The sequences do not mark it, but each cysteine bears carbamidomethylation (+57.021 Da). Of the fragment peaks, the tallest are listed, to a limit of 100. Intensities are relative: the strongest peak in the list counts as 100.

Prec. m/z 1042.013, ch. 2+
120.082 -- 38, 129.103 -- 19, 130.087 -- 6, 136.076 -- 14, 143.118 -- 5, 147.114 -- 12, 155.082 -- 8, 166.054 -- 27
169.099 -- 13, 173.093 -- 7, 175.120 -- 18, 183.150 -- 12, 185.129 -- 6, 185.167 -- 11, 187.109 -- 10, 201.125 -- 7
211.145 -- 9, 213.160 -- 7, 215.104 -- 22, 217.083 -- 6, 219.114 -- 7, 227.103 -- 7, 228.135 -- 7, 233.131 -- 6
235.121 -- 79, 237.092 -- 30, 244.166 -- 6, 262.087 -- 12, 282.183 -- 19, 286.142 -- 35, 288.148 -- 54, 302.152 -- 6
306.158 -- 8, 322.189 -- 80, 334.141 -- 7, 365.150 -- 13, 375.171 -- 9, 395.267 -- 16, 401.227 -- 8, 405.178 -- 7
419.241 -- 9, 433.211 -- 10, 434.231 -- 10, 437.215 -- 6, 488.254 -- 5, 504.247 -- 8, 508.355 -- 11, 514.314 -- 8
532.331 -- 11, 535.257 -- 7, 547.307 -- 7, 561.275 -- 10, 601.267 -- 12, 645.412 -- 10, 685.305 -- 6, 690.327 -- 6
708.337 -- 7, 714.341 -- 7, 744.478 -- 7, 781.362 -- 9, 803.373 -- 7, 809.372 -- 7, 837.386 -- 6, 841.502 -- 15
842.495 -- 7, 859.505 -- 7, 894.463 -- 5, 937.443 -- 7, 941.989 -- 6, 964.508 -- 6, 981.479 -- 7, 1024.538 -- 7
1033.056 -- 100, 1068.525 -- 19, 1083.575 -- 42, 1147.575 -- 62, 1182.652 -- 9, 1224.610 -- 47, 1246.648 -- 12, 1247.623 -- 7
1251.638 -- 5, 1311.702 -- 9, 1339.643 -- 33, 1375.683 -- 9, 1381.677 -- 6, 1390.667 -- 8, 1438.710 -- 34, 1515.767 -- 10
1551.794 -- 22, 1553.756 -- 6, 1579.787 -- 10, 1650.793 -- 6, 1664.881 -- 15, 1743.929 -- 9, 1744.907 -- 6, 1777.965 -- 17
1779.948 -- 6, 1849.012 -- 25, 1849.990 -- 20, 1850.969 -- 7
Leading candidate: DVAFAGFEVPIQM(+15.99)DISAEK 99%
Formula: C93H143N21O31S
Monoisotopic mass: 2081.9980 Da
Intensity explained: 27%
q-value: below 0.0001
Observed mass: 2082.011 Da
Order not shown by the fragments: D1-V2, P10-I11, M13-D14, S16-E18
What each peak is: 1147.575 y(10), 1083.575 y(10)-CH4SO, 120.082 Imm-F, 286.142 b(3), 215.104 b(2), 129.103 y(1)-H2O, 147.114 y(1), 1246.648 y(11), 601.267 internal-PIQM(+15.99)D, 187.109 a(2), 1579.787 y(14), 433.211 b(4), 434.231 y(4), 561.275 b(6), 1375.683 y(12), 1182.652 y(11)-CH4SO, 504.247 b(5), 937.443 y(8), 547.307 y(5), 708.337 b(7), 334.141 internal-GFE, 405.178 internal-AGFE, 809.372 y(7), 837.386 b(8), 690.327 b(7)-H2O, 130.087 y(1)-NH3, 1650.793 y(15)

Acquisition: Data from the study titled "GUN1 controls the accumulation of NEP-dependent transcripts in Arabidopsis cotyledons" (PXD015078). Organism of origin: Arabidopsis thaliana. The sample: strain: Col-0; genotype: wild type; material: seedlings (cotyledons); treatment: lincomycin; time: 6 days after sowing; extract: soluble protein fraction. Proteins were digested with trypsin. Acquisition instrument: Q Exactive.